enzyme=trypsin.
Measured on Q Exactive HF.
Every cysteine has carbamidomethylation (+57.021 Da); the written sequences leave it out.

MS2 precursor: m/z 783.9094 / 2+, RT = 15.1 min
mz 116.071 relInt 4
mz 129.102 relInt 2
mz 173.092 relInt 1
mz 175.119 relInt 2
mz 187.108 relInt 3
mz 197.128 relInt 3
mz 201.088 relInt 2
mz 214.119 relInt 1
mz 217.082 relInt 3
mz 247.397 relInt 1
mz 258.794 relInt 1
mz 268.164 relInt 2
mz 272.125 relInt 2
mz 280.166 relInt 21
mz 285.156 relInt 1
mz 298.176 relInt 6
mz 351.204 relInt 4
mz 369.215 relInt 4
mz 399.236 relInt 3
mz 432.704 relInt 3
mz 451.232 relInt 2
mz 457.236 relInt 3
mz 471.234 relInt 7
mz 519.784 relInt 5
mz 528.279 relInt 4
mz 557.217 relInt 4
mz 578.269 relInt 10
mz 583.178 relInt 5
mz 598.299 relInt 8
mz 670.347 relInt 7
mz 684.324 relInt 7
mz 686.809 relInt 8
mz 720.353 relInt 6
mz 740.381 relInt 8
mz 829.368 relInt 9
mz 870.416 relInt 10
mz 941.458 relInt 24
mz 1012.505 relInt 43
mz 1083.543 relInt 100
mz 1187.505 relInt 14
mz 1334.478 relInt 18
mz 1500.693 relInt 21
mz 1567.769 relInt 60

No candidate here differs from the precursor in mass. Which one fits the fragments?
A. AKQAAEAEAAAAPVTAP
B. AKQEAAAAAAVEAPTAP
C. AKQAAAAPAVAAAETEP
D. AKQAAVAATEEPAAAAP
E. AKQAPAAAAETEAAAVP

Final answer: A, AKQAAEAEAAAAPVTAP. Per candidate, the matched b and y ions number 9 for A, 5 for B, 2 for C, 3 for D and 2 for E.

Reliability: 99%
Marked peaks:
y1 +P: 116.07
y2 +A: 187.11
b4: 399.24
b7 +AEA: 670.35
b9 +EA: 870.42
b10 +A: 941.46
b10++: 471.23
b11 +A: 1012.51
b12 +A: 1083.54
y4-H2O: 369.22
int TA: 173.09
int PV: 197.13
int AE: 201.09
int AAA: 214.12
int APV: 268.16
int AAE: 272.13
int PVT-H2O: 280.17
int AAAA: 285.16
int PVT: 298.18